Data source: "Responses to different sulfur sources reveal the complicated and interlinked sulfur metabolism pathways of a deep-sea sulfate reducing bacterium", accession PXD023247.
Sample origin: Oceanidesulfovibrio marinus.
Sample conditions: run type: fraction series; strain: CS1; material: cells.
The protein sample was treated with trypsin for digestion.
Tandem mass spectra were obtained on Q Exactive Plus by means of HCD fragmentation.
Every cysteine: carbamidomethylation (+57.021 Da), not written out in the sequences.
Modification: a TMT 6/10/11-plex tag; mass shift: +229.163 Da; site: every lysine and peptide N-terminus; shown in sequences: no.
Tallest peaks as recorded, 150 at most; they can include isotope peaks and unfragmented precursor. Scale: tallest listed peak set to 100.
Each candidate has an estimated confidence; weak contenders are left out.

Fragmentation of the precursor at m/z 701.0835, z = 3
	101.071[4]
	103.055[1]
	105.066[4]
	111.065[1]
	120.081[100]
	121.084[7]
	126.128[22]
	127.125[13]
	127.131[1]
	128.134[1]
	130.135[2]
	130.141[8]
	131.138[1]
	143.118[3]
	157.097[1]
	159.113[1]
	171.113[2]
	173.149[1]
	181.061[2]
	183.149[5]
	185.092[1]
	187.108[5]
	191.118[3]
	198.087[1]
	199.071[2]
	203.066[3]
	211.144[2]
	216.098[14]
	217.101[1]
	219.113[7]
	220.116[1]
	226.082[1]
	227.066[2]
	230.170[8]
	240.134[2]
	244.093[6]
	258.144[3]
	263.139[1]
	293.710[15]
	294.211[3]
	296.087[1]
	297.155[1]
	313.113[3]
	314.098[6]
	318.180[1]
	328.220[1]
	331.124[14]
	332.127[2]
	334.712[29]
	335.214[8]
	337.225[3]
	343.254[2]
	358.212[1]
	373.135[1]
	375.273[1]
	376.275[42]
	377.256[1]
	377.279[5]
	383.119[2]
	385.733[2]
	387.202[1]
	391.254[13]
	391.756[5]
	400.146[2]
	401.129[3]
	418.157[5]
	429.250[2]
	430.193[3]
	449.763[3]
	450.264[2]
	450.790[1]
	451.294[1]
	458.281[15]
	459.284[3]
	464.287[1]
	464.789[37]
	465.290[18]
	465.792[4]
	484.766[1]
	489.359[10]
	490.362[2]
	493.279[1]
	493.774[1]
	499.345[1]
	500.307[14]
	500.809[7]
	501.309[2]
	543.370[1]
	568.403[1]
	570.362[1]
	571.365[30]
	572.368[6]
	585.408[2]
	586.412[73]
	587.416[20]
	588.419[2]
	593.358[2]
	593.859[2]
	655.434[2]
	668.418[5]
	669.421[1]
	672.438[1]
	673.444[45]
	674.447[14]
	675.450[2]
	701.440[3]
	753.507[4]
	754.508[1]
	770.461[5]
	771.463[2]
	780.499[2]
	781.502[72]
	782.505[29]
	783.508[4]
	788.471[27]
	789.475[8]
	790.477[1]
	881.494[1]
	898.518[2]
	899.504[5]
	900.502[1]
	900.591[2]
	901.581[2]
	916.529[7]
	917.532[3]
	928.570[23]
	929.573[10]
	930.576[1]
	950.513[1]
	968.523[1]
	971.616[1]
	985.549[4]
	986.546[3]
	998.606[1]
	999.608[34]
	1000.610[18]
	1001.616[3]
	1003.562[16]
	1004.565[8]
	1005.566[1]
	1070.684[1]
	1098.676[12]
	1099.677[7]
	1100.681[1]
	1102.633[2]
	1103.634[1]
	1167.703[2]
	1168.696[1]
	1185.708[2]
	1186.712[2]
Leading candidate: LDLPIFAVSQDSPIK (99%)
Theoretical neutral mass: 2100.2236 Da | Precursor mass error: +2.4 ppm | Intensity explained: 82% | Bonds covered: 14 of 14 | Residues the ladder does not order: none
Identified fragments:
* 376.275 = y1 +K
* 489.359 = y2 +I
* 586.412 = y3 +P
* 293.710 = y3^2
* 673.444 = y4 +S
* 337.225 = y4^2
* 788.471 = y5 +D
* 916.529 = y6 +Q
* 1003.562 = y7 +S
* 1102.633 = y8 +V
* 343.254 = b1 +L
* 458.281 = b2 +D
* 571.365 = b3 +L
* 668.418 = b4 +P
* 781.502 = b5 +I
* 928.570 = b6 +F
* 999.608 = b7 +A
* 1098.676 = b8 +V
* 1185.708 = b9 +S
* 568.403 = y3-H2O
* 655.434 = y4-H2O
* 328.220 = y4-H2O^2
* 770.461 = y5-H2O
* 385.733 = y5-H2O^2
* 898.518 = y6-H2O
* 899.504 = y6-NH3
* 449.763 = y6-H2O^2
* 985.549 = y7-H2O
* 493.279 = y7-H2O^2
* 493.774 = y7-NH3^2
* 1167.703 = b9-H2O
* 543.370 = a3
* 753.507 = a5
* 971.616 = a7
* 1070.684 = a8
* 143.118 = int AV-CO
* 157.097 = int SP-CO
* 159.113 = int VS-CO
* 171.113 = int AV
* 183.149 = int LP-CO
* 185.092 = int SP
* 187.108 = int VS
* 191.118 = int FA-CO
* 198.087 = int SQ-H2O
* 203.066 = int DS
* 211.144 = int LP
* 216.098 = int SQ
* 219.113 = int FA
* 240.134 = int AVS-H2O
* 244.093 = int QD
* 258.144 = int AVS
* 313.113 = int SQD-H2O
* 318.180 = int FAV
* 331.124 = int SQD
* 358.212 = int PIF
* 418.157 = int SQDS
* 429.250 = int PIFA
* 430.193 = int VSQD
* 101.071 = imm. Q
* 120.081 = imm. F
* 230.170 = cleaved tag
* 126.128 = reporter ion
* 127.125 = reporter ion
* 127.131 = reporter ion
* 128.134 = reporter ion
* 130.135 = reporter ion
* 130.141 = reporter ion
* 131.138 = reporter ion
* 121.084 = imm. F+i
* 217.101 = int SQ+i
* 220.116 = int FA+i
* 294.211 = y3^2+i
* 332.127 = int SQD+i
* 377.279 = y1+i
* 450.264 = y6-H2O^2+i
* 459.284 = b2+i
* 490.362 = y2+i
* 572.368 = b3+i
* 587.416 = y3+i
* 588.419 = y3+2i
* 669.421 = b4+i
* 674.447 = y4+i
* 675.450 = y4+2i
* 754.508 = a5+i
* 771.463 = y5-H2O+i
* 782.505 = b5+i
* 783.508 = b5+2i
* 789.475 = y5+i
* 790.477 = y5+2i
* 900.502 = y6-NH3+i
* 917.532 = y6+i
* 929.573 = b6+i
* 930.576 = b6+2i
* 986.546 = y7-H2O+i
* 1000.610 = b7+i
* 1001.616 = b7+2i
* 1004.565 = y7+i
* 1005.566 = y7+2i
* 1099.677 = b8+i
* 1100.681 = b8+2i
* 1103.634 = y8+i
* 1186.712 = b9+i